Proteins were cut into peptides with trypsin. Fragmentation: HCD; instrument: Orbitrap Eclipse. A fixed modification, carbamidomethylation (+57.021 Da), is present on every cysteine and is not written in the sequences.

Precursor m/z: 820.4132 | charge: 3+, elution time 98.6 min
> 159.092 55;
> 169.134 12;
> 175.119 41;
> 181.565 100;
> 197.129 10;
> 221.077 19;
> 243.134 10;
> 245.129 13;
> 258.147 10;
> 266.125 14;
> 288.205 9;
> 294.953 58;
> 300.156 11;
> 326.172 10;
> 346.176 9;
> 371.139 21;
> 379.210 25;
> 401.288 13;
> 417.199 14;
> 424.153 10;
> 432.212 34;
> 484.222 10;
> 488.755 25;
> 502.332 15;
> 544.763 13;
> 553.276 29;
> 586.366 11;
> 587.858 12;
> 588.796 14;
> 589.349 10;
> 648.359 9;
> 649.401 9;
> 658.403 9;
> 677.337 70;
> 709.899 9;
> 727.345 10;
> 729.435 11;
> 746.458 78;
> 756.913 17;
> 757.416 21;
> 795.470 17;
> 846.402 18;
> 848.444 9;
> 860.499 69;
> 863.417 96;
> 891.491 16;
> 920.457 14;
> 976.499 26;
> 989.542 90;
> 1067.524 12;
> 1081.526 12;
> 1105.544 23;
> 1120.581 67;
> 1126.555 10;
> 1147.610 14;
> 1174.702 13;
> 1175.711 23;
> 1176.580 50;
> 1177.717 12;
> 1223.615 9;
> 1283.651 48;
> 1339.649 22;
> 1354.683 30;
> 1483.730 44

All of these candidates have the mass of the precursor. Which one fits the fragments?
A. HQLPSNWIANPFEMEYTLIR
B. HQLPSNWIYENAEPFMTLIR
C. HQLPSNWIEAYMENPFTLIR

Candidate C. For the b and y ions, the match counts are 12 for A, 13 for B and 24 for C.

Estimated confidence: secure
Fragment annotation:
ion	m/z
b7	863.417
y8	989.542
y6	746.458
b6	677.337
y7	860.499
y9	1120.581
W immonium	159.092
b10	1176.580
y10	1283.651
y12	1483.730
y1	175.119
b7++	432.212
y11	1354.683
b9++	553.276
b8	976.499
b3	379.210
b8++	488.755
b9	1105.544
b11	1339.649
y4	502.332
b10++	588.796
b2	266.125
b9-NH3++	544.763
PF internal	245.129
y3	401.288
y6-NH3	729.435
PSNWIE internal	727.345
YME internal	424.153
IE internal	243.134
PFT internal	346.176
y2	288.205
y5	649.401